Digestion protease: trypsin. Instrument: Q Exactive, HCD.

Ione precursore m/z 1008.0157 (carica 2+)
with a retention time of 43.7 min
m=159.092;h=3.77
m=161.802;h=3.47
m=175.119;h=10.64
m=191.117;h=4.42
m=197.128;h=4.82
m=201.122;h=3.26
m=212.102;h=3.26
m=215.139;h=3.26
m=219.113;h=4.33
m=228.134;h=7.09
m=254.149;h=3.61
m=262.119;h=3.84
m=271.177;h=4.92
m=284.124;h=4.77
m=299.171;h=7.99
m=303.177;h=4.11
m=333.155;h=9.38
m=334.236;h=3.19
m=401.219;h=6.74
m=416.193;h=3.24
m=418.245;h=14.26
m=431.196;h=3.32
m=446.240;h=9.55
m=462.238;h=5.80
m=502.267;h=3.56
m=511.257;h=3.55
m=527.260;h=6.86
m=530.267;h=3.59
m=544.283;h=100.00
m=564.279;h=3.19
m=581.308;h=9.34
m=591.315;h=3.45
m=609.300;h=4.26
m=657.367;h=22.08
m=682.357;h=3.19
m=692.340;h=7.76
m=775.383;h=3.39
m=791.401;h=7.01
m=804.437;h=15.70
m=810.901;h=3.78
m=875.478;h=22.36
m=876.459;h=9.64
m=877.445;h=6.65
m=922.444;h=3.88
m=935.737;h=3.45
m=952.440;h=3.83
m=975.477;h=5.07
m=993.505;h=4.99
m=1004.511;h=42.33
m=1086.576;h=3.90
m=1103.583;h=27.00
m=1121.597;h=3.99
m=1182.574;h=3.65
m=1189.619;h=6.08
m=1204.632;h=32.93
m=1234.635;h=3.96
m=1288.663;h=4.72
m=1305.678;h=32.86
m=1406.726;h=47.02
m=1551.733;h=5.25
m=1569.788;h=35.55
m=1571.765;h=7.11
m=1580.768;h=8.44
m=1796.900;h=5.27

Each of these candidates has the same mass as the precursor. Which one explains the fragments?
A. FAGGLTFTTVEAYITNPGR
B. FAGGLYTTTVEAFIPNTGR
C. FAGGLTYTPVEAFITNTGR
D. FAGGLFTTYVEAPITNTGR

Best fit: B
Matching b and y ions: 8 for A, 16 for B, 8 for C and 6 for D.

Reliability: very high, 99%
Explained peaks: y1 175.119, y5 544.283, y6 657.367, y7 804.437, y8 875.478, y9 1004.511, y10 1103.583, y11 1204.632, y12 1305.678, y13 1406.726, y14 1569.788, y17 1796.900, b2 219.113, b4 333.155, b5 446.240, b6 609.300, y5-NH3 527.260, y12-NH3 1288.663, b7-H2O 692.340, b10-H2O 993.505, a2 191.117, a5 418.245, a6 581.308, int. TV 201.122, int. PN 212.102, int. GGL 228.134, int. AGGL 299.171